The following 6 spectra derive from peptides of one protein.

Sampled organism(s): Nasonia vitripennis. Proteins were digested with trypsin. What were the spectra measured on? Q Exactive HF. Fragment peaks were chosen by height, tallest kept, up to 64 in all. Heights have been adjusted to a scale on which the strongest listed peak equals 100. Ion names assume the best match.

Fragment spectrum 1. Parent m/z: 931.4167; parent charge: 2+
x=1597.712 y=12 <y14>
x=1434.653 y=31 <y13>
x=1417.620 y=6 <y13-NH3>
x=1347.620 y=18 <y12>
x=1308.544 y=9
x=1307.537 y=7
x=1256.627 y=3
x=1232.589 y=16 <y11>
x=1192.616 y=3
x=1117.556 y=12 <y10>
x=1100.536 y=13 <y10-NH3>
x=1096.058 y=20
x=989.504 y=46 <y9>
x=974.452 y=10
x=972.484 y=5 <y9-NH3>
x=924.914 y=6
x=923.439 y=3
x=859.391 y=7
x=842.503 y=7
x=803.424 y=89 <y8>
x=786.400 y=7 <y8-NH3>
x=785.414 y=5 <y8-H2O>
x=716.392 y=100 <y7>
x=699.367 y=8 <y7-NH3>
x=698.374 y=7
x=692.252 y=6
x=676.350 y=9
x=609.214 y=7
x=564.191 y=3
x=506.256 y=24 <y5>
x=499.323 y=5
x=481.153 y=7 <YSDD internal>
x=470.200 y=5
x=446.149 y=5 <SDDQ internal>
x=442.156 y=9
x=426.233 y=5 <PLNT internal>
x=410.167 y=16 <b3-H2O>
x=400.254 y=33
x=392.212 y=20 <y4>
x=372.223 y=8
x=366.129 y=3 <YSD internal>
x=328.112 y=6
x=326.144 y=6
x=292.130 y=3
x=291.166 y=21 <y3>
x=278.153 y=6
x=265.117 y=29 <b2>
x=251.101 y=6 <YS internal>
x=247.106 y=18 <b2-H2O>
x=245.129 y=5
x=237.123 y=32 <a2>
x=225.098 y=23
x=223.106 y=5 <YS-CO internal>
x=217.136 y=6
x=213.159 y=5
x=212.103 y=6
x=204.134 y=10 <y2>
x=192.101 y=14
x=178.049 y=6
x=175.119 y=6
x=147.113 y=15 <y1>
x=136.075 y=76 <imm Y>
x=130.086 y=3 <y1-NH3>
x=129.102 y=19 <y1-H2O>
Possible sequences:
1. YTYSDDQWSPLNTSGK - 99%

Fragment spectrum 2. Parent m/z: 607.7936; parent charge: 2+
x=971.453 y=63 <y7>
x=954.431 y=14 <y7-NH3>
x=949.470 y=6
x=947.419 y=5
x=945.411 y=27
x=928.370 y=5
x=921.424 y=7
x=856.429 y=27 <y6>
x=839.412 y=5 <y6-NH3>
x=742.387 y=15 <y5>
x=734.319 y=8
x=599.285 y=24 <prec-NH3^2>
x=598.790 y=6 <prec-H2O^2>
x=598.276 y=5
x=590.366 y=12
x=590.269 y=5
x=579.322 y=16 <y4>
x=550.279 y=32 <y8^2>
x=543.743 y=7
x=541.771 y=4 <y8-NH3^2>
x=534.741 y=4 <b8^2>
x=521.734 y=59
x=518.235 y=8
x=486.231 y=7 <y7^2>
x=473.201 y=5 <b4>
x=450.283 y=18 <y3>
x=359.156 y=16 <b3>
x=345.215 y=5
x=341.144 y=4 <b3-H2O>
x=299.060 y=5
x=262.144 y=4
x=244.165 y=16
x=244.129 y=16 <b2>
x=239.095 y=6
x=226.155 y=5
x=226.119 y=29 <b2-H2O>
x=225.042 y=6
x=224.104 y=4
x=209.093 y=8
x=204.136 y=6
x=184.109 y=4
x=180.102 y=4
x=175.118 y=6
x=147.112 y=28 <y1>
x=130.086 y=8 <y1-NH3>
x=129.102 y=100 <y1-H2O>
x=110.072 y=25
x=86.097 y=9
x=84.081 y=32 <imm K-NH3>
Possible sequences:
1. DKDNYEFRK - 99%

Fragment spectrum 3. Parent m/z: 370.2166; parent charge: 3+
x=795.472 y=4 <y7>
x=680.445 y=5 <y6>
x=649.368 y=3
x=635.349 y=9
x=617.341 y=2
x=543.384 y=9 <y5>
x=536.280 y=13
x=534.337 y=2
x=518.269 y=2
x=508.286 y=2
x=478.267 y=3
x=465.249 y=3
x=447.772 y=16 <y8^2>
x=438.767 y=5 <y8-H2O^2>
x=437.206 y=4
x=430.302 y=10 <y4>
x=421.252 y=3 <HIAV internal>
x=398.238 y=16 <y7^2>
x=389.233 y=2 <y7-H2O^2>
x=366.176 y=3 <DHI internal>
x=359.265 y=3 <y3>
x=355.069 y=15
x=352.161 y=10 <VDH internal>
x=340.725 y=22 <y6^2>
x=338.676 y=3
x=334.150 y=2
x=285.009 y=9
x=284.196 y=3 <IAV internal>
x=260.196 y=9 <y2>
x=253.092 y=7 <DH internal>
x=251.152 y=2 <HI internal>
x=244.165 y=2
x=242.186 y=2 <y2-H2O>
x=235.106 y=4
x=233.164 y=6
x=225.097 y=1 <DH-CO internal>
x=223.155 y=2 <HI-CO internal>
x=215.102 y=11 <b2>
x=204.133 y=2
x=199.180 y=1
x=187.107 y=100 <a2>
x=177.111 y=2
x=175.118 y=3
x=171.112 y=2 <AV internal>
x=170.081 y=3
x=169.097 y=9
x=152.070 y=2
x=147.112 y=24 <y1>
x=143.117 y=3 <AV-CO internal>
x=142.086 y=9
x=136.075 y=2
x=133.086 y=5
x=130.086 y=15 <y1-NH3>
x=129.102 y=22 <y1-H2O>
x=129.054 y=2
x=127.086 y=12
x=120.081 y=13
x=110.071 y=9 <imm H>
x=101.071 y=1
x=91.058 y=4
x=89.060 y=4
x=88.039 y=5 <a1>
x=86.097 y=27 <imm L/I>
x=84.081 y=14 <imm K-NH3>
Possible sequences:
1. DVVDHIAVLK - 99%

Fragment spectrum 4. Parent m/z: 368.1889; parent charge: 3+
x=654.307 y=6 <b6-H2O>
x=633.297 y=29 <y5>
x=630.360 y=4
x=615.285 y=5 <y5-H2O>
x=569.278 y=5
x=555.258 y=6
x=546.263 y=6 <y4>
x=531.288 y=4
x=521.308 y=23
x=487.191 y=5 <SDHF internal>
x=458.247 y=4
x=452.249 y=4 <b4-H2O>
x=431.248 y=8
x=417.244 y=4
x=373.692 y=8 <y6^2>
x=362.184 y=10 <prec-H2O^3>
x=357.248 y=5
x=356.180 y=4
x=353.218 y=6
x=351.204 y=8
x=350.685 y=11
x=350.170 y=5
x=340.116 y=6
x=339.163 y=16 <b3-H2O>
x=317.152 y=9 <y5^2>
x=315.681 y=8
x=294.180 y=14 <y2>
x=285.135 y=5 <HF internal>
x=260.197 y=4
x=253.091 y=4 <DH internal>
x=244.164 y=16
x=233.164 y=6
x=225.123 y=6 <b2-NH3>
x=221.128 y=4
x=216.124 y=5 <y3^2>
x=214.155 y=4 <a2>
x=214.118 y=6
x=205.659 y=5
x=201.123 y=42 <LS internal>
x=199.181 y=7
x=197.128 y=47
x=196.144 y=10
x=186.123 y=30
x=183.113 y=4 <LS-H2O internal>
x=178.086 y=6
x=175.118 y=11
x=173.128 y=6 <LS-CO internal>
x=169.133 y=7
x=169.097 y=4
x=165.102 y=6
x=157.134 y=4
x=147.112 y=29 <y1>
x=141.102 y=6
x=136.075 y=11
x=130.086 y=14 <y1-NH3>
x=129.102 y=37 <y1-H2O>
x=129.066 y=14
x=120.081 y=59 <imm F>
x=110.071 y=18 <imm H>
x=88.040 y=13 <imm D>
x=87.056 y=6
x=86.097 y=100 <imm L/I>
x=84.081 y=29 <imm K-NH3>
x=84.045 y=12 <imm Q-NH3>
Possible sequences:
1. QIDLSDHFK - 99%

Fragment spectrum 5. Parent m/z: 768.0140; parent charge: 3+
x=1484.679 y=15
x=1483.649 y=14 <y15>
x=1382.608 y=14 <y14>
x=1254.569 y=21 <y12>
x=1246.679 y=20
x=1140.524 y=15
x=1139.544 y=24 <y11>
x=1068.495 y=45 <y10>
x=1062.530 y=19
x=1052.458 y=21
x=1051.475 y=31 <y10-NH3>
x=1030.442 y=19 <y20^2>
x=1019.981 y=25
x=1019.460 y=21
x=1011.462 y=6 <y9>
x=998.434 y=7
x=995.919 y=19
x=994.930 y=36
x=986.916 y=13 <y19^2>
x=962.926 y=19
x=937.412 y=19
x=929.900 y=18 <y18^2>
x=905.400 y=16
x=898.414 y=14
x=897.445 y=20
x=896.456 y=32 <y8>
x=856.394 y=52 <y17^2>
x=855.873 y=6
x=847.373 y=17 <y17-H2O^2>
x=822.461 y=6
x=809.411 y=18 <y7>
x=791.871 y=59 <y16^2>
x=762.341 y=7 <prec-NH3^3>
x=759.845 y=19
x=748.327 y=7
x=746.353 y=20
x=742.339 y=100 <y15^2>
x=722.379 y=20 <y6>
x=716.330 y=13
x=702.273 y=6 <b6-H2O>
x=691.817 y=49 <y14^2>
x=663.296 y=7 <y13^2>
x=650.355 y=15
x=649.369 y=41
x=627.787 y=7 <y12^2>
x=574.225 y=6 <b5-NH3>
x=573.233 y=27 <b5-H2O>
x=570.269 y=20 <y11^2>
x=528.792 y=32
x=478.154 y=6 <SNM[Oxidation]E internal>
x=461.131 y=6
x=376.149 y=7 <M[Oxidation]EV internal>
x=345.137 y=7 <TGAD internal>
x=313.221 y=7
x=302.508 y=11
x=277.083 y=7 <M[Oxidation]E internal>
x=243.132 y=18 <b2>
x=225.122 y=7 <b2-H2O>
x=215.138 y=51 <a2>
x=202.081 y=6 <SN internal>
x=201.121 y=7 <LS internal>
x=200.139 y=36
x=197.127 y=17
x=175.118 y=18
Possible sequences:
1. ELSNM[Oxidation]EVTGADAGDSSSANFRK - 99%

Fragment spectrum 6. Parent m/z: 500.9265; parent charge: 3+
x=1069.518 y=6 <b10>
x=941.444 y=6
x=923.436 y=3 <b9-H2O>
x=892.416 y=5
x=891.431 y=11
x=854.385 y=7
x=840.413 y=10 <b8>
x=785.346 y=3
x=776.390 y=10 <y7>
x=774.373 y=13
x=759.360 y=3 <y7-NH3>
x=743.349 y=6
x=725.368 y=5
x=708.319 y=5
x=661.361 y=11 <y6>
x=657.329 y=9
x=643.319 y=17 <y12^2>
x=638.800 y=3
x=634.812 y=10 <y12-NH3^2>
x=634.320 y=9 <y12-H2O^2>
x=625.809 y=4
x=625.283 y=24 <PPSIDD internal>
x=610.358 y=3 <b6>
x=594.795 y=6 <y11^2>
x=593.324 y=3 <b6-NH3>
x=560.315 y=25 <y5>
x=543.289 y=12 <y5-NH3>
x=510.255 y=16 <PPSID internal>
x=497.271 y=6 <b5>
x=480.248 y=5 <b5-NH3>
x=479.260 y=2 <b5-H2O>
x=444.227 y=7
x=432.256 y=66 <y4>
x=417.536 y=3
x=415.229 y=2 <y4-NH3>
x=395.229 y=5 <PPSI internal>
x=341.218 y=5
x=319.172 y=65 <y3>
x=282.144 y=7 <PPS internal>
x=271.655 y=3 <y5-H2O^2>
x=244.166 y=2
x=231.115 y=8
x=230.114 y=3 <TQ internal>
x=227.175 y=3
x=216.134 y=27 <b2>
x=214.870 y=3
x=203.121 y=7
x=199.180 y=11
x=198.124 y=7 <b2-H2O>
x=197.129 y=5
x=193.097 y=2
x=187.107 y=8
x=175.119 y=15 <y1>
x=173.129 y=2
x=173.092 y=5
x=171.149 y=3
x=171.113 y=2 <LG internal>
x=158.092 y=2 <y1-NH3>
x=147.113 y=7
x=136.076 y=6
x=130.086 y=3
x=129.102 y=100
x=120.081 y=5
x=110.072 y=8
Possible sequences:
1. SKPPSIDDTQLGSR - 98%

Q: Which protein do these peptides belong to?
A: Eukaryotic translation initiation factor 4 gamma 3-like (A0A7M6UG08).

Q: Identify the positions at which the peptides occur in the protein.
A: DKDNYEFRK (66-74), DVVDHIAVLK (129-138), YTYSDDQWSPLNTSGK (192-207), ELSNMEVTGADAGDSSSANFRK (396-417), QIDLSDHFK (526-534), SKPPSIDDTQLGSR (645-658).

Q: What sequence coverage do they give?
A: Coverage 7% (80/1131 residues).